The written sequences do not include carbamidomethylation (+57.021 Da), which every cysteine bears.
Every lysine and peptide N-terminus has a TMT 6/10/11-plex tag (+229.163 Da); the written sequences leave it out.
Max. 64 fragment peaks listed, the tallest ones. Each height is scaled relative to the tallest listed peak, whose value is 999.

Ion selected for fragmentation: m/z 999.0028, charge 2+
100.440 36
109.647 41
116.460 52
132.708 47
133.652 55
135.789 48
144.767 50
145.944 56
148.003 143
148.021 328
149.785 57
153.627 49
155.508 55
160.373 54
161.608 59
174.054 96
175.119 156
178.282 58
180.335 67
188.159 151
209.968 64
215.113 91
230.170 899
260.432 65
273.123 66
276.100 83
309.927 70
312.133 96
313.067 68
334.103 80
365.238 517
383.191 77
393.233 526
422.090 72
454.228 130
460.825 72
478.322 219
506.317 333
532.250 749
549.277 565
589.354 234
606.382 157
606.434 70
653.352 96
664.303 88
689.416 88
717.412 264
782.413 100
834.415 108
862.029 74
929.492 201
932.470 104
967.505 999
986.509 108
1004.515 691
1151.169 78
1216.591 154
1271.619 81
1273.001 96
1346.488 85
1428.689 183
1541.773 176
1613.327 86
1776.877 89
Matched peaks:
ion	m/z
intact tag	230.170
y4-NH3	532.250
y9	1004.515
y4	549.277
b1	393.233
a1	365.238
b2	506.317
b4-CH4SO	717.412
b3-CH4SO	589.354
a2	478.322
b6-CH4SO	929.492
y1	175.119
y11	1216.591
internal-PDGLA	454.228
y9-H2O	986.509
y7	834.415
b3	653.352
y2-NH3	215.113
y5	664.303
internal-M(ox)Q	276.100
internal-DW(diox)	334.103
internal-PDGL	383.191
Rank 1: YLM(ox)QPDGLAVDW(diox)VGR
Confidence: high, 85%
Runners-up: n/a
Chemical formula: C86[13C]4H138N21[15N]O27S; Error: -0.8 ppm; Cleavages seen: 9 of 14; Protein match: Low-density lipoprotein receptor-related protein 2 (Lrp2, A2ARV4); Protein positions: 4142-4156; Residues the ladder does not order: P5-D6, G7-L8, A9-V10, W12-G14

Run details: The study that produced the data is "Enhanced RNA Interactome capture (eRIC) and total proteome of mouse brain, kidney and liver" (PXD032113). Sample: Mus musculus. Proteins were subjected to digestion with trypsin. Mass spectrometer: Orbitrap Fusion Lumos.